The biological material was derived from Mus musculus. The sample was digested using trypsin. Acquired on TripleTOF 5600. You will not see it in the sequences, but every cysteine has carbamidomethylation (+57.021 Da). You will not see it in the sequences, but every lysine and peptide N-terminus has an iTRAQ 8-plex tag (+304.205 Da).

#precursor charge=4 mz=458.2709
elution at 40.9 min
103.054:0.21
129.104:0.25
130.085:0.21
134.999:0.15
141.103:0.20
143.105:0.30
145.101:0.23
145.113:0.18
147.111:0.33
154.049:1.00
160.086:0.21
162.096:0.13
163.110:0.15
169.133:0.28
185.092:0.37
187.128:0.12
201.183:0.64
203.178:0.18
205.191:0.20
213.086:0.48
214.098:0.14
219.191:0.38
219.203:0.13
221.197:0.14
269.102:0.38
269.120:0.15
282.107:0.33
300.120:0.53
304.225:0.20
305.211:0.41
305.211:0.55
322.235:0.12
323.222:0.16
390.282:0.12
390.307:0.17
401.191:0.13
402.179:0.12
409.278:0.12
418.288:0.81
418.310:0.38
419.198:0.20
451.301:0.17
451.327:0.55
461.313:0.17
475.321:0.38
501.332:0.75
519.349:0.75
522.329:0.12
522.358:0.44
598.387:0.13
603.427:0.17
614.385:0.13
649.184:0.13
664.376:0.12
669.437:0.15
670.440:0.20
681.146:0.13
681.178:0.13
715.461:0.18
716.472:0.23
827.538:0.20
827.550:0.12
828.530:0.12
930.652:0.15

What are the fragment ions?
b_2-H2O 501.332, b_2 519.349, y_1 451.327, y_2 522.358, b_4 715.461, a_1 390.307, y_3 669.437, b_3-H2O 598.387

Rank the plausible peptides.
LTPVPDSFFAK
P(correct): 0.99
Lower-ranked matches: nothing close

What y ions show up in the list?
y1, y2 and y3.